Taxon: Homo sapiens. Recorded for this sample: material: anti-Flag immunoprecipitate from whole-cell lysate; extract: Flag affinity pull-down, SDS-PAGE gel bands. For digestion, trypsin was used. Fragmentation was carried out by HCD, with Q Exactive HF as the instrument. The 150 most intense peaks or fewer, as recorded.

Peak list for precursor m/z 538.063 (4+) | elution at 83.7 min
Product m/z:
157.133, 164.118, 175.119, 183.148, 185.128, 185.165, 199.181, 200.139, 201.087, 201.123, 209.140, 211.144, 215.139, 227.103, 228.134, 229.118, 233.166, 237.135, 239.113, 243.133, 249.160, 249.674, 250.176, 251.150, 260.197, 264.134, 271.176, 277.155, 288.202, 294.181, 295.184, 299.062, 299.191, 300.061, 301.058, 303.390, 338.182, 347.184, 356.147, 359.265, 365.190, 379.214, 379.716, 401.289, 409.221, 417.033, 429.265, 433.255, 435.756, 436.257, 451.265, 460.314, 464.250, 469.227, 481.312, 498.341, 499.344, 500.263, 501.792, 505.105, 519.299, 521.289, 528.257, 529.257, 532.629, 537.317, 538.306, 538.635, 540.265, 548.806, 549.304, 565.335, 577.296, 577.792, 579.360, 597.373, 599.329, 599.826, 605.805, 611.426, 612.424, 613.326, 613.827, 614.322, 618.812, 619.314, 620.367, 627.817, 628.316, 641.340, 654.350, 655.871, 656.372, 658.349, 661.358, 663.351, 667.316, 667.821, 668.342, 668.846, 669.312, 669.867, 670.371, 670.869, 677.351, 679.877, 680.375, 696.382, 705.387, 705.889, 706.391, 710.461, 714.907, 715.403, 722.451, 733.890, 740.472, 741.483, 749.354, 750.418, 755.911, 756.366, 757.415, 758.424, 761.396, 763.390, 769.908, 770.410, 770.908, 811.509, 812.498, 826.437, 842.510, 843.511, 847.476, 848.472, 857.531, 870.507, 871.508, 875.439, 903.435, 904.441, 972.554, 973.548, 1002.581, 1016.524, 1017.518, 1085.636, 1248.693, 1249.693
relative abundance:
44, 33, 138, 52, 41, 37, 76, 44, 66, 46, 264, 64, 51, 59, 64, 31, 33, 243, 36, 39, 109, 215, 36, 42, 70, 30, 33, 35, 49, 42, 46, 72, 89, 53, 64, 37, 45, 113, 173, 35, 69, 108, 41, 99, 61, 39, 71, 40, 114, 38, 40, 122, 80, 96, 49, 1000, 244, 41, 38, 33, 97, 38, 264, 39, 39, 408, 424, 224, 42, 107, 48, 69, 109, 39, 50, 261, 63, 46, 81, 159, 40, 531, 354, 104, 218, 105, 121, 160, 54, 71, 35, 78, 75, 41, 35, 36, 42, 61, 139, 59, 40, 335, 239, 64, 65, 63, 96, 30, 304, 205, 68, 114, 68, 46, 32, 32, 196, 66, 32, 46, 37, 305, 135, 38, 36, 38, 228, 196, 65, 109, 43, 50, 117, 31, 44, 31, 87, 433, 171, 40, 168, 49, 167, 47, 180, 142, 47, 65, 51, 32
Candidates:
  RNHLVHLPEELAELPLIR | very high
Modified residues: none | Bond coverage: 13 of 17 | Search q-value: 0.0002 | Neutral mass: 2148.223 Da
Ions assigned: 175.12 (y1); 288.20 (y2); 401.29 (y3); 498.34 (y4); 249.67 (y4++); 611.43 (y5); 740.47 (y6); 811.51 (y7); 521.29 (b4); 620.37 (b5); 757.42 (b6); 379.21 (b6++); 870.51 (b7); 435.76 (b7++); 548.81 (b9++); 613.33 (b10++); 409.22 (b10+++); 669.87 (b11++); 705.39 (b12++); 769.91 (b13++); 271.18 (y2-NH3); 481.31 (y4-NH3); 722.45 (y6-H2O); 661.36 (b11-NH3++); 696.38 (b12-H2O++); 761.40 (b13-NH3++); 842.51 (a7); 157.13 (int LA-CO); 183.15 (int LP-CO); 185.13 (int LA); 201.09 (int AE); 209.14 (int VH-CO); 211.14 (int LP); 215.14 (int EL-CO); 227.10 (int PE); 237.14 (int VH); 243.13 (int EL); 251.15 (int HL); 356.15 (int PEE); 469.23 (int LPEE); 540.27 (int PEELA); 669.31 (int PEELAE); 250.18 (y4++ M+1); 379.72 (b6++ M+1); 436.26 (b7++ M+1); 499.34 (y4 M+1); 549.30 (b9++ M+1); 612.42 (y5 M+1); 613.83 (b10++ M+1); 614.32 (b10++ M+2); 670.37 (b11++ M+1); 670.87 (b11++ M+2); 705.89 (b12++ M+1); 706.39 (b12++ M+2); 758.42 (b6 M+1); 770.41 (b13++ M+1); 770.91 (b13++ M+2); 843.51 (a7 M+1); 871.51 (b7 M+1)